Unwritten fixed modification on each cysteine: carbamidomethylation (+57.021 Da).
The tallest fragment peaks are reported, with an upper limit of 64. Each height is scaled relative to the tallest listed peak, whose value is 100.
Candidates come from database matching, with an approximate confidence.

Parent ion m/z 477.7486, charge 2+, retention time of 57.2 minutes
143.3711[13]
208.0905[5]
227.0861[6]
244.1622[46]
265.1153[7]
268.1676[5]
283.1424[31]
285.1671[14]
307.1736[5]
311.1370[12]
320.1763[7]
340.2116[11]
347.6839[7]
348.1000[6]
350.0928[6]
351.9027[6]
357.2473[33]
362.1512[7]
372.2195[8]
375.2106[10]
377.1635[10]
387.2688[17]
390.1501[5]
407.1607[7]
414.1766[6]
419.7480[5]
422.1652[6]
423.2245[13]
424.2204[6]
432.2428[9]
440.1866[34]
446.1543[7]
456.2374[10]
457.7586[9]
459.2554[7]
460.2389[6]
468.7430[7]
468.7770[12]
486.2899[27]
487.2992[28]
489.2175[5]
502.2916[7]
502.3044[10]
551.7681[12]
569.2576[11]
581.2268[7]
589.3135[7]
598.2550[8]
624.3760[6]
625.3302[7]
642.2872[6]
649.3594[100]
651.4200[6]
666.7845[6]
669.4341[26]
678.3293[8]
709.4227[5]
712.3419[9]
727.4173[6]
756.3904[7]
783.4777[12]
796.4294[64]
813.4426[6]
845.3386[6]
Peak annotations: {"244.1622": "y2 +PK", "357.2473": "y3 +I", "486.2899": "y4 +E", "649.3594": "y5 +Y", "796.4294": "y6 +F", "598.2550": "b5", "468.7430": "precursor-H2O²⁺"}
Ranked matches:
  GTFYEIPK, 99%
Molecular formula: C46H67N9O13
Monoisotopic mass: 953.4858 Da
Bond coverage: 5 of 7
Protein: Uncharacterized protein PB2B4.07 (SPAPB2B4.07, Q9HDW4)
Position in protein: 108-115
Protein's organism: Schizosaccharomyces pombe
Order taken from the database: G1-T2, P7-K8

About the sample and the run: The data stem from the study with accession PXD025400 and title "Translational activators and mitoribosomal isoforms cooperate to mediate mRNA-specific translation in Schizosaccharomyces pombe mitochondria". The biological material was derived from Schizosaccharomyces pombe 927. Experimental condition: material: mitochondria; extract: anti-cMyc immunoprecipitate. Proteolysis: trypsin. Analysis was carried out on timsTOF Pro.